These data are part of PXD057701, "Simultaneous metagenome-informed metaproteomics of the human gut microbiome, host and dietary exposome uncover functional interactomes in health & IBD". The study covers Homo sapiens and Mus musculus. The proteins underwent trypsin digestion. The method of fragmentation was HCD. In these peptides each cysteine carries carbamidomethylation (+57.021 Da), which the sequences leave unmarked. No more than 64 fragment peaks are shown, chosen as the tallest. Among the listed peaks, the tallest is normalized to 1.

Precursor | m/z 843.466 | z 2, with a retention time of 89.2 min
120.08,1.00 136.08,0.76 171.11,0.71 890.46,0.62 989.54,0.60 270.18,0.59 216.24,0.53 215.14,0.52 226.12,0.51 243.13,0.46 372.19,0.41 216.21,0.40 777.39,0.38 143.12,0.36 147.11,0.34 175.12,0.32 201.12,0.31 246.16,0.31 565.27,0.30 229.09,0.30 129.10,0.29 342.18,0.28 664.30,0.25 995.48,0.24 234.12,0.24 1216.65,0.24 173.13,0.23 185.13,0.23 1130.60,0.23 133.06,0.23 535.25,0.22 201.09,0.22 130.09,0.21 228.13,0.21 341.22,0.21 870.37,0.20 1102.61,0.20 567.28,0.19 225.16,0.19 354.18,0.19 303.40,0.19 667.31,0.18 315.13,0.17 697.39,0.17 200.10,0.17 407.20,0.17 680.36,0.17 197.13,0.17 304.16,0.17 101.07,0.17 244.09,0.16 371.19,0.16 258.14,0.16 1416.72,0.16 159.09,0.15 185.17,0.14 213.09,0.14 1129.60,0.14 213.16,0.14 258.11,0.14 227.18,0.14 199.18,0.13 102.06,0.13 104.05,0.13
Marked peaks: 147.11 (y1+), 407.20 (y3+), 535.25 (y4+), 664.30 (y5+), 777.39 (y6+), 890.46 (y7+), 989.54 (y8+), 1102.61 (y9+), 1216.65 (y10+), 171.11 (b2+), 270.18 (b3+), 341.22 (b4+), 697.39 (b7+), 129.10 (y1-H2O+), 130.09 (y1-NH3+), 258.14 (y2-H2O+), 567.28 (b6-NH3+), 680.36 (b7-NH3+), 143.12 (a2+), 315.13 (internal AEN), 371.19 (internal LEQ), 101.07 (imm Q), 102.06 (imm E), 104.05 (imm M)
Leading candidate: GLVAENLVILEQMEK
Chance of being right: 99%
PTMs: none
Chemical formula: C74H128N18O24S
Calculated mass: 1684.9070 Da
Bond coverage: 12 of 14
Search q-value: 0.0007
Source protein: Vomeronasal secretory protein 1 (Lcn3, Q62471)
Location: 153-167
Residues whose order the peaks leave open: G1-L2, M13-E14